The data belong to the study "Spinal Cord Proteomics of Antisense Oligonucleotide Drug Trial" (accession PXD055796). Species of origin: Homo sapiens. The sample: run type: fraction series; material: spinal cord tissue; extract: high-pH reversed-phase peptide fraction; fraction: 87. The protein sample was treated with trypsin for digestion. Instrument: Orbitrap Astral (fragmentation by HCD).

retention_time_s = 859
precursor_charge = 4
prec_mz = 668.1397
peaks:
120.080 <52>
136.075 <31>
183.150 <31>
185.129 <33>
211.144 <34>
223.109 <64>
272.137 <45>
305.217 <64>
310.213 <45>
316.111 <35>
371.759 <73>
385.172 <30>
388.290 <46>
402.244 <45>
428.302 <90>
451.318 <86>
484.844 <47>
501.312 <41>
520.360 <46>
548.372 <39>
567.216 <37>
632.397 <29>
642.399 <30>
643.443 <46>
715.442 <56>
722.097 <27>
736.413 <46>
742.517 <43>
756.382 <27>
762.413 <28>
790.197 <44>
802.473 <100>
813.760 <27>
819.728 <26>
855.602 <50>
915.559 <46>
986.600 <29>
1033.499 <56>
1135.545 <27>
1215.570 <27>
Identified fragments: [(402.244, "y3 +LNR"), (501.312, "y4 +V"), (715.442, "y6 +TL"), (802.473, "y7 +S"), (915.559, "y8 +L"), (986.600, "y9 +A"), (643.443, "b3 +K(+304.21)PL"), (742.517, "b4 +V"), (371.759, "b4^2"), (855.602, "b5 +I"), (428.302, "b5^2"), (484.844, "b6^2 +I"), (520.360, "b7^2 +A"), (642.399, "b9^2 +ED"), (272.137, "y2-NH3"), (183.150, "int. PL-CO"), (185.129, "int. IA"), (211.144, "int. PL"), (310.213, "int. PLV"), (316.111, "int. AED")]
Potential peptides:
- K(+304.21)PLVIIAEDVDGEALSTLVLNR: high, 85%
- (+304.21)-KPLVIIAEDVDGEALSTLVLNR: very low, 10%
Positional isomers that this scan does not fully resolve.
Elemental formula: C113[13C]7H206N28[15N]2O37 | Calculated mass: 2668.5336 Da | Precursor error: -1.5 ppm | Matched intensity: 54%